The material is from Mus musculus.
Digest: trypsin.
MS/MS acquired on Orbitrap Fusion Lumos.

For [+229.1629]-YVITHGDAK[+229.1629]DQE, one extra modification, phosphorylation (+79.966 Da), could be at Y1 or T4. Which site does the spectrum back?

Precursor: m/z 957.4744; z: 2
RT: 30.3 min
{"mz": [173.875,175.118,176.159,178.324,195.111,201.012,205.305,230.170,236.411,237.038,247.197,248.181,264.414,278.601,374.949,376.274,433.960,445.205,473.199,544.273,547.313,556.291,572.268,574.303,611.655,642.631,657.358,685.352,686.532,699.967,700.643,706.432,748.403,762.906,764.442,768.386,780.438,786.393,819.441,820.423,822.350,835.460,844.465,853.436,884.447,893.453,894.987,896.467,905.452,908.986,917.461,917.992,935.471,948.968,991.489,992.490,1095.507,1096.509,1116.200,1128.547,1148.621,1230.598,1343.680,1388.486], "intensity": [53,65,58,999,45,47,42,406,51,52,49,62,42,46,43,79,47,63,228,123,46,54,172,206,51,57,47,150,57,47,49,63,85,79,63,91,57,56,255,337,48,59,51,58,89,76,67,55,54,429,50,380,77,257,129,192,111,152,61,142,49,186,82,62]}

[+229.1629]-Y[+79.9663]VITHGDAK[+229.1629]DQE, modified at Y1. Y1 accounts for b1 at 473.199, b2 at 572.268 and b3 at 685.352, which T4 cannot do.

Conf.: very strong
Marked peaks: whole tag at 230.170, a1 at 445.205, b1 at 473.199, a2 at 544.273, b2 at 572.268, a3 at 657.358, b3 at 685.352, y4 at 748.403, b4-H2O at 768.386, b4 at 786.393, y5 at 819.441, b5-H2O at 905.452, prec-NH3(2+) at 948.968, y7 at 991.489, b7 at 1095.507, y8 at 1128.547